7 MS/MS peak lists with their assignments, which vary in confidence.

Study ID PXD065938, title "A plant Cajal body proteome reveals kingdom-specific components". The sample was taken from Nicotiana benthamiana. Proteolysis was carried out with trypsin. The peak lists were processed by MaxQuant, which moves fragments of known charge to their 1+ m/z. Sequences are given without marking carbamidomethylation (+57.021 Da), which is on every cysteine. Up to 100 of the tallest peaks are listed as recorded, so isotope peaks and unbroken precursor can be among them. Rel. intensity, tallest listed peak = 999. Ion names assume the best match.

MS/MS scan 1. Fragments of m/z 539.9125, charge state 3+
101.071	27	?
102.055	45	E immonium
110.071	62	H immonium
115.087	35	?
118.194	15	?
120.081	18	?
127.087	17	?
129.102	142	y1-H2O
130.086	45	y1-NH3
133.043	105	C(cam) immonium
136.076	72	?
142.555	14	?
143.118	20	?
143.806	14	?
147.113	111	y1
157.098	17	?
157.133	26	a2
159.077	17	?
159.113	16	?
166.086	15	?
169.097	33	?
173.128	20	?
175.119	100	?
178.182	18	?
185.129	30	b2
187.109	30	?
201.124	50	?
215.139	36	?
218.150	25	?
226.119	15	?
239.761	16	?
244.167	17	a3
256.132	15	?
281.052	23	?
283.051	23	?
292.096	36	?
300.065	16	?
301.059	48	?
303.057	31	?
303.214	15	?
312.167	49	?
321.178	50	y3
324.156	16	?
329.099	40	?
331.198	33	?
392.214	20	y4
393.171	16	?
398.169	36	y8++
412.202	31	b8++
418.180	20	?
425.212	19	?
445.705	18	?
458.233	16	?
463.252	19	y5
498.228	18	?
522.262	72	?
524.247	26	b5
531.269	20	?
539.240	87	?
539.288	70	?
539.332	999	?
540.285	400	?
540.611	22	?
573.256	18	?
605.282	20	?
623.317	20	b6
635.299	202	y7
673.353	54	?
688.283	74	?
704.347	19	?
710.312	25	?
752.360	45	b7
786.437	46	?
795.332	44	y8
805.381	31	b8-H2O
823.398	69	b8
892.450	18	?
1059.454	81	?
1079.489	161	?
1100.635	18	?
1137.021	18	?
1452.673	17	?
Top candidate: LASHDVEACGDAASSK (99%)

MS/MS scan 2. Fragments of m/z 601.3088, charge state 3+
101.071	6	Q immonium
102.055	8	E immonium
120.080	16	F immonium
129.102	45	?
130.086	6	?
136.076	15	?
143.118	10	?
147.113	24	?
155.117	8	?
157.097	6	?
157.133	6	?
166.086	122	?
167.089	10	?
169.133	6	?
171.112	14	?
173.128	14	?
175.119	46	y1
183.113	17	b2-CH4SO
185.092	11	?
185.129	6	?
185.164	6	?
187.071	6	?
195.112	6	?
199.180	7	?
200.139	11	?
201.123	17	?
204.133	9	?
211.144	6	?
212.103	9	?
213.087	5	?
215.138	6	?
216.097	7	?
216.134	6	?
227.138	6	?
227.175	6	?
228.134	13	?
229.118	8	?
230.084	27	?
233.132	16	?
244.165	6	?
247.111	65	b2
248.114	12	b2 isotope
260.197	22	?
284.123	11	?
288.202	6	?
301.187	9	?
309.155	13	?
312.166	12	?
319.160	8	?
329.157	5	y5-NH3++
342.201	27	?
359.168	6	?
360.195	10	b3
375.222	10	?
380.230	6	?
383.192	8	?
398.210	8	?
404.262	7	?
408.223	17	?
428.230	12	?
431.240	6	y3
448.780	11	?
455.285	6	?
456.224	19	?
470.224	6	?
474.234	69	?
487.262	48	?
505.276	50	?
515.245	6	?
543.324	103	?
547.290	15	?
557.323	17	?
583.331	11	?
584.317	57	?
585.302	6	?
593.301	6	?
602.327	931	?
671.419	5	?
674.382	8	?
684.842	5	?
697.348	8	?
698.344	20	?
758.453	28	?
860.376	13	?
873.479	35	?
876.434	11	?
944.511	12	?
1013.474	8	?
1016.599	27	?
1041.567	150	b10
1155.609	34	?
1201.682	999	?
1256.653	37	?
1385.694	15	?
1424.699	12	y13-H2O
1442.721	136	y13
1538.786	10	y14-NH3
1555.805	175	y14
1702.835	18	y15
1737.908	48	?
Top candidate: VM[Oxidation]LLFGVGHASENQQR (45%); else none of these (55%)

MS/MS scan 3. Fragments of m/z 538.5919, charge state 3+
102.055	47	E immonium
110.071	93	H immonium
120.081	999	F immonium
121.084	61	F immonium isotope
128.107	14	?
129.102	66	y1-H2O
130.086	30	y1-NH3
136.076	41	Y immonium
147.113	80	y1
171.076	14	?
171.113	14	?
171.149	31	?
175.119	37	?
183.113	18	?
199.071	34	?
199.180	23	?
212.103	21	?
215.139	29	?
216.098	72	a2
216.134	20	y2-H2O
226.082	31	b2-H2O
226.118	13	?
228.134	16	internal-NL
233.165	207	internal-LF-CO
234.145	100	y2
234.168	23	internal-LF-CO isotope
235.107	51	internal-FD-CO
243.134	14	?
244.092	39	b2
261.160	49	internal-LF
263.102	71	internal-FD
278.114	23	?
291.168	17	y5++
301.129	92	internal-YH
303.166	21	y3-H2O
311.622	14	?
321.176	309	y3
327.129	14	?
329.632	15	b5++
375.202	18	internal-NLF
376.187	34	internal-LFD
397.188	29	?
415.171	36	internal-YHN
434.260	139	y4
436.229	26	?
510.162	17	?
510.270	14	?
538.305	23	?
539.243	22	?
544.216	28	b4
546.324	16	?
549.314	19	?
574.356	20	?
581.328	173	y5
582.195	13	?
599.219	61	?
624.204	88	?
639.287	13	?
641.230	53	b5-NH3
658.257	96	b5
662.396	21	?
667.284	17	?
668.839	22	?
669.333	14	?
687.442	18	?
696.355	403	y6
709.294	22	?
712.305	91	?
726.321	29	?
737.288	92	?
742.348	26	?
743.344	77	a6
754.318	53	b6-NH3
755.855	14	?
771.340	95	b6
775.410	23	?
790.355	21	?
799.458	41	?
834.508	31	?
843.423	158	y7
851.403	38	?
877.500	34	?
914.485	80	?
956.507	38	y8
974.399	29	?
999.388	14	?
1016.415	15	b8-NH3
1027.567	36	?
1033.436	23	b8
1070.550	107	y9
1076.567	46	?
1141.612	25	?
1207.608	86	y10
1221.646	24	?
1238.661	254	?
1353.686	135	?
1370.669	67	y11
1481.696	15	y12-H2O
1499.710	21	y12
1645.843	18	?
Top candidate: NEYHNLFDFISSK (99%)

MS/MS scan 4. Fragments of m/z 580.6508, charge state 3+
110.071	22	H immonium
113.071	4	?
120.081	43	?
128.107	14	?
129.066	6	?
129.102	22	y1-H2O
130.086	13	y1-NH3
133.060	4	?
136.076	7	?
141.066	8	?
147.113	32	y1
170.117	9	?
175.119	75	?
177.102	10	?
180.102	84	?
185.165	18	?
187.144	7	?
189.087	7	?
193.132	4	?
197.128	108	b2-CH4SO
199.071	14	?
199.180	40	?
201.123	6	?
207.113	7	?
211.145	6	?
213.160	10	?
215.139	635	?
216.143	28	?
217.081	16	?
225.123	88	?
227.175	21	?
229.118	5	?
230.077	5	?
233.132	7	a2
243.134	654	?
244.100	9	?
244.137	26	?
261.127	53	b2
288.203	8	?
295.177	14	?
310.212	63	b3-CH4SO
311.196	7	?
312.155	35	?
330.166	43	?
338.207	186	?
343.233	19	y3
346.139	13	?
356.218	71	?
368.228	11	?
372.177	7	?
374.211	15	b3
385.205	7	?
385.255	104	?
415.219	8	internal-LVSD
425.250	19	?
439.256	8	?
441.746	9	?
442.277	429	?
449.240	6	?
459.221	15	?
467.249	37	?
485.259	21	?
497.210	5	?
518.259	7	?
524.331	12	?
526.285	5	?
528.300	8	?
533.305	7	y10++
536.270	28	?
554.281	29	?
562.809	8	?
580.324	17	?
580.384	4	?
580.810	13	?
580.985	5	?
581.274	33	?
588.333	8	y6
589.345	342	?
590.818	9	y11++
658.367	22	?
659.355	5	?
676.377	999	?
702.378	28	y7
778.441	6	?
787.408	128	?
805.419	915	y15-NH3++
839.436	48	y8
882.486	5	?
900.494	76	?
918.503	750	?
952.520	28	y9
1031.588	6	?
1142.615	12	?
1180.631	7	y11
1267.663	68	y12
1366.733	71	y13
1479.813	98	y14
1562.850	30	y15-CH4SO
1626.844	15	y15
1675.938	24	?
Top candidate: LM[Oxidation]LVSDILHNSSAPVK (99%)

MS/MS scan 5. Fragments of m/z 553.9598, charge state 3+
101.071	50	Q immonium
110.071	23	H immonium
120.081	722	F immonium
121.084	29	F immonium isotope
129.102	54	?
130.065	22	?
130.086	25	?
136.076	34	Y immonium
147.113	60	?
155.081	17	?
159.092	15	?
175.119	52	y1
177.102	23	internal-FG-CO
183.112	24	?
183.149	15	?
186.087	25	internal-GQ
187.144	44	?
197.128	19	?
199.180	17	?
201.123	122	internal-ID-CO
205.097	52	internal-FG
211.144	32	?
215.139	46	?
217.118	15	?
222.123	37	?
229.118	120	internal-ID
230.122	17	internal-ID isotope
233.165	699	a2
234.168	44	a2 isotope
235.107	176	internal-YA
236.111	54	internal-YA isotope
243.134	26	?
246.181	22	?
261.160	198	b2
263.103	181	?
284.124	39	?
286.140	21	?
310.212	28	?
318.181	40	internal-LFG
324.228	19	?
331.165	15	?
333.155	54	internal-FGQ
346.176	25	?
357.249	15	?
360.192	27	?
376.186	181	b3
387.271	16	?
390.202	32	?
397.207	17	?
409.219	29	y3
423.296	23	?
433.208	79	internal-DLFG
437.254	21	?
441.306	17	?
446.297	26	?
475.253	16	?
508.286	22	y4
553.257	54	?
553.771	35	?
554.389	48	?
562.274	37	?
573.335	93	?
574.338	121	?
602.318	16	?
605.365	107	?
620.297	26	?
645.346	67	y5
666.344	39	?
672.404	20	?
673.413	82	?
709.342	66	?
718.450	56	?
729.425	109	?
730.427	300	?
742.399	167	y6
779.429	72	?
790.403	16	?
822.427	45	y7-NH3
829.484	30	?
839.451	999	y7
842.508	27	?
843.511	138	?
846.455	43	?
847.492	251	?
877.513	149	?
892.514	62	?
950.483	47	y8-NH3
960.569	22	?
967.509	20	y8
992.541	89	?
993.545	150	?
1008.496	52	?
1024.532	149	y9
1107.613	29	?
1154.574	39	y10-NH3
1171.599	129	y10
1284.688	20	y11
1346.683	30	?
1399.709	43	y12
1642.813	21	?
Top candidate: FIDLFGQPPHVYAR (99%)

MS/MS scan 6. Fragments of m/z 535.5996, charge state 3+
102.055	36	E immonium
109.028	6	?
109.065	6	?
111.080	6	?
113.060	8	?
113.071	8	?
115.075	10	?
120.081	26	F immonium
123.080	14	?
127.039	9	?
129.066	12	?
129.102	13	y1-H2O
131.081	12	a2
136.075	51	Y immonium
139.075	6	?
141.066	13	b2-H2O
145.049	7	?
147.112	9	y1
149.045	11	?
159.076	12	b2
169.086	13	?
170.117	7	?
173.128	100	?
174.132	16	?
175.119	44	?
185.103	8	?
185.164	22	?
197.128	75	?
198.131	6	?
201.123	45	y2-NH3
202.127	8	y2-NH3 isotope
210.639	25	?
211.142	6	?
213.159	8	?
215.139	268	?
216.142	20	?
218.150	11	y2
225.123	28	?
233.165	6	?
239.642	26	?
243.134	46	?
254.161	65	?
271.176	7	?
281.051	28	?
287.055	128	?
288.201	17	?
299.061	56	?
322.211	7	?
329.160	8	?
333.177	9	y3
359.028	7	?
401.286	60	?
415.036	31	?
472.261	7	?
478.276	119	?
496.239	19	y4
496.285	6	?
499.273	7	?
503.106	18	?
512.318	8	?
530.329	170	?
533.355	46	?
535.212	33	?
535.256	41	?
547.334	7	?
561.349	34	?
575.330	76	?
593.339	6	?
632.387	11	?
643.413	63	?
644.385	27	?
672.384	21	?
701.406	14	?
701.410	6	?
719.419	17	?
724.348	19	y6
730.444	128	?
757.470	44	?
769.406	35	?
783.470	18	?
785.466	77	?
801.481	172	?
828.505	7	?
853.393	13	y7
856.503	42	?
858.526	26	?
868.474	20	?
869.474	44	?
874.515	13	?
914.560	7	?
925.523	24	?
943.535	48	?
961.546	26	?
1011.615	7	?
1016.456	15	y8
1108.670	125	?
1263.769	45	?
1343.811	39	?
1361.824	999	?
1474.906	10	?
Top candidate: GTAFIVYEDIYDAK (90%)

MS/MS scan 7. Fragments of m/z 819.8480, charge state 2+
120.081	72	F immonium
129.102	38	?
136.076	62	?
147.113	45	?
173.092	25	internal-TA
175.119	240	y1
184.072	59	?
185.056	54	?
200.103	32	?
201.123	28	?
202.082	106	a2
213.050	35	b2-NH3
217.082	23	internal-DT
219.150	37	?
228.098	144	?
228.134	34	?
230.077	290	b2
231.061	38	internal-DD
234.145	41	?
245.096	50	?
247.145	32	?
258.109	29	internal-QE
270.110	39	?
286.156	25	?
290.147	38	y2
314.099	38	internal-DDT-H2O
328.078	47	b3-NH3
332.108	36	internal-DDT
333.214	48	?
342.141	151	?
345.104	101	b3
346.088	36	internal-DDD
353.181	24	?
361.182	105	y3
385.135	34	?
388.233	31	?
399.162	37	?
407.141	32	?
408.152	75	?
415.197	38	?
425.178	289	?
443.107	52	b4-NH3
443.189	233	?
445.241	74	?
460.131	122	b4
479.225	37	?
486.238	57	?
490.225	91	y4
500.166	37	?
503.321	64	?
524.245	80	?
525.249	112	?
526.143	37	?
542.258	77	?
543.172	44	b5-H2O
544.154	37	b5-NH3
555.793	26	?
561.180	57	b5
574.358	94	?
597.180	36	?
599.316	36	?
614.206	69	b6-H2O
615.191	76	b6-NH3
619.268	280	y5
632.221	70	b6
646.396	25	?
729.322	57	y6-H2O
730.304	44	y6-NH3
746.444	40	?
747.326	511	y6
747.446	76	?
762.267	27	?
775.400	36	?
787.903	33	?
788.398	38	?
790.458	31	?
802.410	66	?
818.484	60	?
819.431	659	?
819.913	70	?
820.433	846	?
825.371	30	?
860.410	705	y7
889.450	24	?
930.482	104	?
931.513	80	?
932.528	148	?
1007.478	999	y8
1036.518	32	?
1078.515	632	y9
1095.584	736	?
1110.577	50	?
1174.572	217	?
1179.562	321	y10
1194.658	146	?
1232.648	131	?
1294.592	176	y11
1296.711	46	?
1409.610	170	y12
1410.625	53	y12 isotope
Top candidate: NDDDTAFLQEEADR (99%)